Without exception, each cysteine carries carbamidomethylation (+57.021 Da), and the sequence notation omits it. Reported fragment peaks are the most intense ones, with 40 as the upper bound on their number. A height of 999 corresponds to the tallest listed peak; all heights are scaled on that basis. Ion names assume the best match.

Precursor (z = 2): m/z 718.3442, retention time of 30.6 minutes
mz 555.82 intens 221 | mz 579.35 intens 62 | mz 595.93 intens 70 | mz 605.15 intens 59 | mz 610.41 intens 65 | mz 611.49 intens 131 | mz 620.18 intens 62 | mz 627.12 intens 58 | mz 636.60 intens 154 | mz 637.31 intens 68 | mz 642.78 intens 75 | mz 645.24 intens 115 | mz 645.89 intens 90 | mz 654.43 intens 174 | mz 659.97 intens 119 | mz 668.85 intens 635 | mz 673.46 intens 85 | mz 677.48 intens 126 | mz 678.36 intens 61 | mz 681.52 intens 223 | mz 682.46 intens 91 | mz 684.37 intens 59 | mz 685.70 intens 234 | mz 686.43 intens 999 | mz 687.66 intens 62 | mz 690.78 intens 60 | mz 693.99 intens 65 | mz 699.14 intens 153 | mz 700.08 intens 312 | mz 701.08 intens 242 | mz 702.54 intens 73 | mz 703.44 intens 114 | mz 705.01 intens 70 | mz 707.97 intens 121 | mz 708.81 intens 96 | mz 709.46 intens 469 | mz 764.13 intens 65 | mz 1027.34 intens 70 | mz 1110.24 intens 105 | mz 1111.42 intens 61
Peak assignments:
555.82	y(9)(2+)
620.18	y(10)(2+)
668.85	y(11)(2+)
1027.34	b(9)
659.97	y(11)-H2O(2+)
611.49	y(5) or y(10)-H2O(2+)
709.46	p-H2O(2+)
Candidate peptides:
1. VPENTM[Oxidation]HAMQQK[Label:13C(6)] (prob. 0.45)
2. VPENTMHAM[Oxidation]QQK[Label:13C(6)] (prob. 0.40)
3. anything else (prob. 0.15)
These differ only in where the modification sits.
Neutral mass: 1434.674 Da

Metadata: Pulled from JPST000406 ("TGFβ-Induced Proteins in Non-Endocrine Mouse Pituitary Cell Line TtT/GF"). This sample is of Mus musculus origin. Recorded for this sample: strain: TtT/GF; material: cultured cells; silac mix: vehicle (light) and SB431542 TGFβ receptor I inhibitor (heavy); fraction: fraction 16. Digestion: trypsin. Acquired on LTQ Orbitrap. Fragment tolerance: 0.5 m/z.